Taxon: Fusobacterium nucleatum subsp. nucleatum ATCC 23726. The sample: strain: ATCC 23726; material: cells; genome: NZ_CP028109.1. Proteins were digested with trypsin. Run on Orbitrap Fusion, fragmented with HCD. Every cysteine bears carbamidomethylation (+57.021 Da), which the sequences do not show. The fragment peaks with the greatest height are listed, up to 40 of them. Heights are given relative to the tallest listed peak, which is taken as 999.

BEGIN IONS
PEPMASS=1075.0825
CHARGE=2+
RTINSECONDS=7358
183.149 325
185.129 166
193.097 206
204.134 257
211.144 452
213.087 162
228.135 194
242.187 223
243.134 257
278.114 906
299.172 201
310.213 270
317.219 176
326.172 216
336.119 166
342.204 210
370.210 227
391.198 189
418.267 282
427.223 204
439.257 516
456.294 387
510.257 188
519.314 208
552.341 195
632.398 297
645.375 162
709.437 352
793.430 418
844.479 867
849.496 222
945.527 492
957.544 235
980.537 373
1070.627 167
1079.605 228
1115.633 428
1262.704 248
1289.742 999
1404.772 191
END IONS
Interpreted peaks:
  204.13 y_2
  317.22 y_3
  418.27 y_4
  519.31 y_5
  632.40 y_6
  844.48 y_8
  945.53 y_9
  1115.63 y_11
  1262.70 y_12
  185.13 b_2
  228.14 LGG internal
  299.17 ALGG internal
  326.17 PDL internal
  427.22 ITPD internal
Best hit: LALGGAQEFFGITPDLTTLGK (confident, 99%)
Mods: none
Error: +1.8 ppm
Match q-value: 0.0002
Measured neutral mass: 2148.150 Da